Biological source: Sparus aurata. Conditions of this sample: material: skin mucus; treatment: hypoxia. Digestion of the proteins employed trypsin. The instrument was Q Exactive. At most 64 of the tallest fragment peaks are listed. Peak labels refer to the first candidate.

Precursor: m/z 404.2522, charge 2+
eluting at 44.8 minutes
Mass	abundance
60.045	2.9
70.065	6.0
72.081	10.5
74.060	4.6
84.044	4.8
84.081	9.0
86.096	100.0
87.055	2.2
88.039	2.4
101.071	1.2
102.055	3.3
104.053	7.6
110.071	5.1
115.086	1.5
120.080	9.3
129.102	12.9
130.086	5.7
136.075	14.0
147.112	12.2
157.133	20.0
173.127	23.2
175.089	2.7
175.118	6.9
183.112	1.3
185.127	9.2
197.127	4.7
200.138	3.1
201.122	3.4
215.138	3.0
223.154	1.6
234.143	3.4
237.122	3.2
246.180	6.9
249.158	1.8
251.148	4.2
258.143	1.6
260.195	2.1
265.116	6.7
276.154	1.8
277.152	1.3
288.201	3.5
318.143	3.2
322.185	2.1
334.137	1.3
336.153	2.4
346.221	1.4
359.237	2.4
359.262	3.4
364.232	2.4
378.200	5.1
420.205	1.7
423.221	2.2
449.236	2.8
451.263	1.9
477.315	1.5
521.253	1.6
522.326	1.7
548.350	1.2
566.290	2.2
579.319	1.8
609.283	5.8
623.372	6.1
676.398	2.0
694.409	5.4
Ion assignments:
147.112 y1+ +K
246.180 y2+ +V
359.262 y3+ +L
522.326 y4+ +Y
623.372 y5+ +T
694.409 y6+ +A
185.127 b2+ +LA
449.236 b4+ +TY
129.102 y1-H2O+
130.086 y1-NH3+
676.398 y6-H2O+
157.133 a2+
237.122 int(TY-CO)
249.158 int(YL-CO)
265.116 int(TY)
277.152 int(YL)
318.143 int(ATY-H2O)
336.153 int(ATY)
378.200 int(TYL)
72.081 imm(V)
74.060 imm(T)
84.081 imm(K-NH3)
86.096 imm(L/I)
136.075 imm(Y)
Best candidate: LATYLVK (almost certain)
Formula: C39H66N8O10; Theoretical neutral mass: 806.4902 Da; Matched intensity: 64%; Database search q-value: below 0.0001; Source protein: Keratin, type I cytoskeletal 13-like (LOC115576003, A0A671WE89); Location: 112-118; Taxon: Sparus aurata; Precursor neutral mass: 806.490 Da; Stretches of unproven order: none